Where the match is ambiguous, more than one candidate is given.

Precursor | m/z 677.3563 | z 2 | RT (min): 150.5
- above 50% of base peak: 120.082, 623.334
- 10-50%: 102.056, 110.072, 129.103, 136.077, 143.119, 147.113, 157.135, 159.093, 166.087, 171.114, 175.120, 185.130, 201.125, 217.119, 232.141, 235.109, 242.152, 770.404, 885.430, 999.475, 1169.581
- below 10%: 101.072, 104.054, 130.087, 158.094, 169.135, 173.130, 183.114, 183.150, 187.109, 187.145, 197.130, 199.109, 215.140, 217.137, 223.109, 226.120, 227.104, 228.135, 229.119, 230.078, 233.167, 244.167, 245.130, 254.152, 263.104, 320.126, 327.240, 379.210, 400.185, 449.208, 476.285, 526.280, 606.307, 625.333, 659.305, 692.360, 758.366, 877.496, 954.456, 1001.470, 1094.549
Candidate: ALGLNDFPFFGR (prob. 99%)
Formula: C65H92N16O16
Monoisotopic mass: 1352.6877 Da
Precursor mass error: +7.6 ppm
Share of listed intensity explained: 57%
Bond coverage: 10 of 11
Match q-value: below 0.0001
Observed mass: 1352.698 Da
Order taken from the database: A1-L2
Peak annotations: imm. F (120.08); internal LG-CO (143.12); a2 (157.14); y1-NH3 (158.09); internal LG (171.11); y1 (175.12); b2 (185.13); internal FP-CO (217.14); internal LN (228.14); internal ND (230.08); y2 (232.14); internal DF-CO (235.11); b3 (242.15); internal FP (245.13); internal DF (263.10); y3 (379.21); internal GLND (400.19); y4 (526.28); y5-NH3 (606.31); y5 (623.33); y6 (770.40); y7 (885.43); y8 (999.48); y9-H2O (1094.55); y10 (1169.58)

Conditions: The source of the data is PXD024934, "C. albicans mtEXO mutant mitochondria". Species: Candida albicans. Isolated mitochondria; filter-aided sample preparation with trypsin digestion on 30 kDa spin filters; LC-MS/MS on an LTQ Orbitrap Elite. Sample details: material: isolated mitochondria; extract: FASP trypsin digest. The proteins underwent trypsin digestion. The peptide ions were fragmented by HCD; the mass spectrometer was LTQ Orbitrap Elite.